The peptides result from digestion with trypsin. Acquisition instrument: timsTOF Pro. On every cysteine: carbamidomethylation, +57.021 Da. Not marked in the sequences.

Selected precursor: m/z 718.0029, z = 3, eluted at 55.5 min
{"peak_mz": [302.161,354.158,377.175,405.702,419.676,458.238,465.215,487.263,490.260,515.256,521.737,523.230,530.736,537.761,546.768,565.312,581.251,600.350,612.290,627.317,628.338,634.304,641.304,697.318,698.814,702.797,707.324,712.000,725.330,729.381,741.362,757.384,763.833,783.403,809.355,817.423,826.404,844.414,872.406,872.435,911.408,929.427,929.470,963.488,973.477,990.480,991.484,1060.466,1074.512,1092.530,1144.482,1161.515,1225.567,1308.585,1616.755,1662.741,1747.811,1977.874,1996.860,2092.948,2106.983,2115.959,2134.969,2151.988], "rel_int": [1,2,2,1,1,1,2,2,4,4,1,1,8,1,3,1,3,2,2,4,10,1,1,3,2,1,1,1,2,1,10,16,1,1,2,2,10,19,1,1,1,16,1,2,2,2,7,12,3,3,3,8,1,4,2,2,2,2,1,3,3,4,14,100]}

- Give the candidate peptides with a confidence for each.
  - RAETGLESFTMGMNHLSDR (0.99)

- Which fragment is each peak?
  377.18 y3
458.24 b4
465.22 y8++
487.26 a5
490.26 y4
515.26 b5
521.74 y9-H2O++
530.74 y9++
537.76 b10-H2O++
546.77 b10++
600.35 a6
612.29 b11++
627.32 y5
628.34 b6
697.32 b13-H2O++
712.00 precursor-H2O+++
741.36 y6
757.38 b7
826.40 b8-H2O
844.41 b8
872.41 y7
911.41 y8-H2O
929.43 y8
963.49 a9
973.48 b9-H2O
991.48 b9
1060.47 y9
1074.51 b10-H2O
1092.53 b10
1144.48 y10-NH3
1161.52 y10
1308.59 y11
1662.74 b15
1977.87 b18
2151.99 precursor

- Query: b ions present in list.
  b4, b5, b6, b7, b8, b9, b10, b11, b15 and b18.

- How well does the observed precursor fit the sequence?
  The deviation from the calculated m/z of 718.0019 is +1.5 ppm.

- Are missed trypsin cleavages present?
  1, C-terminal to R1.